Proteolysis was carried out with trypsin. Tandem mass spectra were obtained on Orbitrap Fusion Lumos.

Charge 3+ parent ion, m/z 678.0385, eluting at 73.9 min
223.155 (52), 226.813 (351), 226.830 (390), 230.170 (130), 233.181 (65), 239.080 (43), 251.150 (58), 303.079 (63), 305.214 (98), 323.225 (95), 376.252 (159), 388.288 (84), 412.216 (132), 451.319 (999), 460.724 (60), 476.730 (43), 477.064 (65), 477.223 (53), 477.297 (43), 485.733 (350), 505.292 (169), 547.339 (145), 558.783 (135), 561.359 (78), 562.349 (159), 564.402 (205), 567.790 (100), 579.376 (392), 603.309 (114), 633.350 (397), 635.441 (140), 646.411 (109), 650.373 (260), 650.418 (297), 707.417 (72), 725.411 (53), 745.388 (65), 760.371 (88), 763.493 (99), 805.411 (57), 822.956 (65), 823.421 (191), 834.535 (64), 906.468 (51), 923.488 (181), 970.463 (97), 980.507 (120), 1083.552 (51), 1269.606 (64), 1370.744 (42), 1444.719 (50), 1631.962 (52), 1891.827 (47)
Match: [TMTpro]-AEQW[Trp->Kynurenin]M[Oxidation]LDALAQK[TMTpro] (likely, 75%); alternatively [TMTpro]-AEQW[Trp->Kynurenin]M[Oxidation]IDALAQK[TMTpro] (long shot, 15%)
The sequence fits with Ile and with Leu.
Measured neutral mass: 2031.094 Da
Assignments, taking the likeliest candidate:
223.155 52 none
226.813 351 none
226.830 390 none
230.170 130 none
233.181 65 none
239.080 43 none
251.150 58 none
303.079 63 none
305.214 98 tag ion
323.225 95 none
376.252 159 b1
388.288 84 none
412.216 132 none
451.319 999 y1
460.724 60 none
476.730 43 none
477.064 65 none
477.223 53 none
477.297 43 a2
485.733 350 none
505.292 169 b2
547.339 145 none
558.783 135 none
561.359 78 none
562.349 159 y2-NH3
564.402 205 none
567.790 100 none
579.376 392 y2
603.309 114 none
633.350 397 b3
635.441 140 none
646.411 109 none
650.373 260 none
650.418 297 y3
707.417 72 none
725.411 53 none
745.388 65 none
760.371 88 none
763.493 99 y4
805.411 57 b4-H2O
822.956 65 none
823.421 191 b4
834.535 64 y5
906.468 51 b5-CH4SO
923.488 181 none
970.463 97 b5
980.507 120 none
1083.552 51 b6
1269.606 64 b8
1370.744 42 none
1444.719 50 none
1631.962 52 none
1891.827 47 none